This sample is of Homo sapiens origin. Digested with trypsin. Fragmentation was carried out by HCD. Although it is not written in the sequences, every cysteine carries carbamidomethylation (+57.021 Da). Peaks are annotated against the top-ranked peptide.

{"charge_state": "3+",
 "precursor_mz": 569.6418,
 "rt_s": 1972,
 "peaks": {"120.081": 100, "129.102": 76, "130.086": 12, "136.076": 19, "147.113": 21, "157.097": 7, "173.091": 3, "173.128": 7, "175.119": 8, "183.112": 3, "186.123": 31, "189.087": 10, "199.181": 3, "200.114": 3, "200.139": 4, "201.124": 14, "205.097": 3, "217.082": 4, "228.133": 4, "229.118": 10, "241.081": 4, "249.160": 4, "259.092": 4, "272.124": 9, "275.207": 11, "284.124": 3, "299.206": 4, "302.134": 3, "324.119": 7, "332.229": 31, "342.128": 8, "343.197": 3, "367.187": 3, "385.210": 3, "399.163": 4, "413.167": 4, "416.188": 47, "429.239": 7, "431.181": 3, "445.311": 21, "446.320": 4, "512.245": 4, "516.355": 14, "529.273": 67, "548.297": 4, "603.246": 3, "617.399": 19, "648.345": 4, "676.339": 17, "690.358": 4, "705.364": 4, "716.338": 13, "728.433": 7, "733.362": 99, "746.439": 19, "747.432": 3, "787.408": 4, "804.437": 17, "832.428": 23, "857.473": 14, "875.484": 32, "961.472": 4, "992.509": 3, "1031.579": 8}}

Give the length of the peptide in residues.
Number of residues: 15.

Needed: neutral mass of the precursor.
1705.904 Da. Working: subtract the proton mass 1.00728 from the m/z, then multiply by 3.

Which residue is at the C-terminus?
Lysine [K].

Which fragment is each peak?
147.113 y_1+ +K; 275.207 y_2+ +K; 332.229 y_3+ +G; 445.311 y_4+ +I; 516.355 y_5+ +A; 617.399 y_6+ +T; 746.439 y_7+ +E; 875.484 y_8+ +E; 1031.579 y_10+ +GV; 200.114 b_1+ +(carb)-R; 416.188 b_3+ +TD; 529.273 b_4+ +I; 676.339 b_5+ +F; 733.362 b_6+ +G; 367.187 b_6++; 832.428 b_7+ +V; 961.472 b_8+ +E; 129.102 y_1-H2O+; 130.086 y_1-NH3+; 728.433 y_7-H2O+; 857.473 y_8-H2O+; 429.239 y_8-H2O++; 399.163 b_3-NH3+; 512.245 b_4-NH3+; 716.338 b_6-NH3+; 648.345 a_5+; 705.364 a_6+; 804.437 a_7+; 157.097 int(GV); 173.091 int(TA); 186.123 int(GK); 189.087 int(TD-CO); 201.124 int(DI-CO); 205.097 int(FG); 217.082 int(TD); 229.118 int(DI); 241.081 int(EE-H2O); 259.092 int(EE); 284.124 int(ETA-H2O); 299.206 int(IGK); 302.134 int(ETA); 343.197 int(TAIG); 120.081 imm. F

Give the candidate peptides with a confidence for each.
(carb)-RTDIFGVEETAIGKK
Chance of being right: 99%

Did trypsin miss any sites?
Missed sites: 2, after R1 and K14.